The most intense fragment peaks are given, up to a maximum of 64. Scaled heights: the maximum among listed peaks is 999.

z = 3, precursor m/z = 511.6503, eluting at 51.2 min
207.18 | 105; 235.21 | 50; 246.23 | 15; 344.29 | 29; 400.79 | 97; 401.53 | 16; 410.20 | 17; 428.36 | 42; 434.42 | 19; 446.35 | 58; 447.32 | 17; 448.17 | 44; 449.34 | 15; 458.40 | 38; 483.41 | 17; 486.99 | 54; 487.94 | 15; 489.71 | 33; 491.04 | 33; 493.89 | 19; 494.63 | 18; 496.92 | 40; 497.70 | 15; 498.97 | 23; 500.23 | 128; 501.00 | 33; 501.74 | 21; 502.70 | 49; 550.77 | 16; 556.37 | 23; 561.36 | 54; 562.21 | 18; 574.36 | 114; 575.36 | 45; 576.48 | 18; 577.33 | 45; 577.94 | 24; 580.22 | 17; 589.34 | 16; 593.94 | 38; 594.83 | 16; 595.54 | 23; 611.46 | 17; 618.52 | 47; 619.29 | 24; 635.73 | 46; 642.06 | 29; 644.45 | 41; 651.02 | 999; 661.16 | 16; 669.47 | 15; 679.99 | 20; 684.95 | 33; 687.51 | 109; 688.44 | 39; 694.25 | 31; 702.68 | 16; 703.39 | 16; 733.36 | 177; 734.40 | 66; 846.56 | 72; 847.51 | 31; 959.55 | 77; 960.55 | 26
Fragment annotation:
y4: 446.35
y5 +K: 574.36
y6 +I: 687.51
y6 2+: 344.29
y7 2+ +I: 400.79
y8 2+ +D: 458.40
y9 2+ +G: 486.99
b4: 448.17
b5 +I: 561.36
b7 +GD: 733.36
b8 +I: 846.56
b9 +I: 959.55
b11 2+ +KV: 593.94
b12 2+ +T: 644.45
y4-H2O: 428.36
y5-H2O: 556.37
y4 isotope: 447.32
b4 isotope: 449.34
b5 isotope: 562.21
y5 isotope: 575.36
y6 isotope: 688.44
b7 isotope: 734.40
b8 isotope: 847.51
b9 isotope: 960.55
Candidate sequences:
#1 RYAGIGDIIKVTVK (firm)
PTMs: none
Chemical formula: C70H121N19O19
Monoisotopic mass: 1531.9086 Da
Mass error: +13.3 ppm
Backbone bonds with an ion: 9 of 13
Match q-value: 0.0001
Residues whose order the peaks leave open: R1-G4, V13-K14

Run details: The sample: organism: Azotobacter chroococcum; strain: NCIMB 8003; material: cells. Protease used: trypsin. The mass spectrometer used was Orbitrap Fusion, with CID as the fragmentation method. Fragment masses are of low resolution, good to about 0.5 m/z.